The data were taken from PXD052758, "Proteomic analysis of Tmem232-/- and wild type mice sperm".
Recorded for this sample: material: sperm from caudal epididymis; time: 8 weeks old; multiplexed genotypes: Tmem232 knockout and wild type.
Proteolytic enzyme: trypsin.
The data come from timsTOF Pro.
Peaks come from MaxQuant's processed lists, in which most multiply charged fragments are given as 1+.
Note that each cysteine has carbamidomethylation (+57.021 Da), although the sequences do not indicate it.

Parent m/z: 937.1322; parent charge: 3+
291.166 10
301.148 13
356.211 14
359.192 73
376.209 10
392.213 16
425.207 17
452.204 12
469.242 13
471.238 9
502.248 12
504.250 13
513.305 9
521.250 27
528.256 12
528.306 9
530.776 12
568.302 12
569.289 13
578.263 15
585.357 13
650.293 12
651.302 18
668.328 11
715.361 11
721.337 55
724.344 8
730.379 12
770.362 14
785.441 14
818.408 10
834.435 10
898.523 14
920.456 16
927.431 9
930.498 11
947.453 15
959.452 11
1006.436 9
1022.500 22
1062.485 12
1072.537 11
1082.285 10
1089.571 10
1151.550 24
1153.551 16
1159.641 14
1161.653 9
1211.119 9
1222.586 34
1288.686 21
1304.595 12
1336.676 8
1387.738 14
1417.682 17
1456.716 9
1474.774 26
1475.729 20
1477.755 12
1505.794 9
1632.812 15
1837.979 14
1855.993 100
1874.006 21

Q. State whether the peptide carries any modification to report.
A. Nope.

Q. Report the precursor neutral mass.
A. Evaluating 3 × (m/z − 1.00728) gives 2808.375 Da.

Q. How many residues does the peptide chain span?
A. 27 residues in total.

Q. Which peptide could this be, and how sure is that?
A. VQALTTDSMLEDLGIAESTIAEETSGK (prob. 99%)

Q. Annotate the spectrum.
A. 721.34 = y7, 1222.59 = y12, 521.25 = y5, 1151.55 = y11, 1022.50 = y10, 1417.68 = b13, 392.21 = y4, 947.45 = b9, 1304.60 = b12, 650.29 = y6, 668.33 = y13(2+), 291.17 = y3, 834.44 = y8, 1505.79 = y15, 513.31 = b5, 1456.72 = b14-18

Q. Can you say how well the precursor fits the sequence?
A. The theoretical m/z is 937.1268, which gives an error of +5.7 ppm.

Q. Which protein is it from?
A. Fibrous sheath CABYR-binding protein (Fscb, A1EGX6), residues 358 to 384.

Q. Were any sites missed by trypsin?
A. The peptide contains none.